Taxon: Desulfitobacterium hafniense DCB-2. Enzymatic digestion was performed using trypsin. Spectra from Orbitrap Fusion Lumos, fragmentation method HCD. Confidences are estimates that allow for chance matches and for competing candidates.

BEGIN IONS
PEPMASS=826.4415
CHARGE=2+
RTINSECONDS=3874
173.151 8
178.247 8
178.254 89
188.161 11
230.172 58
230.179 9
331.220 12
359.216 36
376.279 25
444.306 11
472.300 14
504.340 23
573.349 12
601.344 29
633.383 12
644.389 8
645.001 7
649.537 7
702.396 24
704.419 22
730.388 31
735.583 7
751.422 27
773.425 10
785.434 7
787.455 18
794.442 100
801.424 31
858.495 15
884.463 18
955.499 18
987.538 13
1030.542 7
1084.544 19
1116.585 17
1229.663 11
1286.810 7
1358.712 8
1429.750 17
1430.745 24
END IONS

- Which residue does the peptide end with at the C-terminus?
  Lysine (K).

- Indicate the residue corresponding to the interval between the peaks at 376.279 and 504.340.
  Gap of 128.061 observed, consistent with residue mass 128.059 for glutamine (Q).

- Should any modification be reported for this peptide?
  Yes. Mods: a TMT 6/10/11-plex tag on the N-terminus, oxidation on M6 and a TMT 6/10/11-plex tag on K10.

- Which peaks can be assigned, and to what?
  376.279  y1 +K(+229.16)
504.340  y2 +Q
633.383  y3 +E
704.419  y4 +A
359.216  b1 +(+229.16)-E
472.300  b2 +L
601.344  b3 +E
730.388  b4 +E
801.424  b5 +A
787.455  y5-64
858.495  y6-64
987.538  y7-64
1116.585  y8-64
1229.663  y9-64
884.463  b6-64
955.499  b7-64
1084.544  b8-64
331.220  a1
444.306  a2
573.349  a3
702.396  a4
773.425  a5
794.442  prec-64^2
230.172  tag ion

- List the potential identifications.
  (+229.16)-ELEEAM(+15.99)AEQK(+229.16) (confidence 0.99)

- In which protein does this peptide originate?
  MazG family protein (Dhaf_0134, B8FZC0), residues 397 to 406.

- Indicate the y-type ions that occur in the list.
  y1, y2, y3 and y4.